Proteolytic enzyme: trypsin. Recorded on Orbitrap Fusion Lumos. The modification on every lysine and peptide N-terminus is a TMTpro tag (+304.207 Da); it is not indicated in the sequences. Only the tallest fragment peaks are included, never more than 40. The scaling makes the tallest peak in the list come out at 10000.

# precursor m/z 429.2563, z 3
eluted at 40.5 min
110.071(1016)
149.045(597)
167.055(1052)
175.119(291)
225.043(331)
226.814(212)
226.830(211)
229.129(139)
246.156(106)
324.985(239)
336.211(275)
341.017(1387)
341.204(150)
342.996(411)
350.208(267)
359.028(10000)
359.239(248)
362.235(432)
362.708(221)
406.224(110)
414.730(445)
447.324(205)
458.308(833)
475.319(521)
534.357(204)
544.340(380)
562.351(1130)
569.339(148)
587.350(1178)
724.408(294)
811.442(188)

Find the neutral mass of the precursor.
A neutral mass of 1284.747 Da follows from (m/z − 1.00728) × 3.

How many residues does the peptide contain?
9 residues.

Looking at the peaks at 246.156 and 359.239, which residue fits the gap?
Between the peaks lies a gap of 113.083, matching leucine or isoleucine (L/I), for which the residue mass is 113.084.

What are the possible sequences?
GLSHEVIAR
How sure: very strong
Alternatives: none found

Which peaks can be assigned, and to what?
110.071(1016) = Imm-H
149.045(597) = unknown
167.055(1052) = unknown
175.119(291) = y1
225.043(331) = unknown
226.814(212) = unknown
226.830(211) = unknown
229.129(139) = y2-NH3
246.156(106) = y2
324.985(239) = unknown
336.211(275) = unknown
341.017(1387) = unknown
341.204(150) = b4-H2O^2+
342.996(411) = unknown
350.208(267) = b4^2+
359.028(10000) = unknown
359.239(248) = y3
362.235(432) = b1
362.708(221) = y6^2+
406.224(110) = y7^2+
414.730(445) = b5^2+
447.324(205) = a2
458.308(833) = y4
475.319(521) = b2
534.357(204) = a3
544.340(380) = b3-H2O
562.351(1130) = b3
569.339(148) = y5-H2O
587.350(1178) = y5
724.408(294) = y6
811.442(188) = y7

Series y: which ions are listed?
y1, y2, y3, y4, y5, y6 and y7.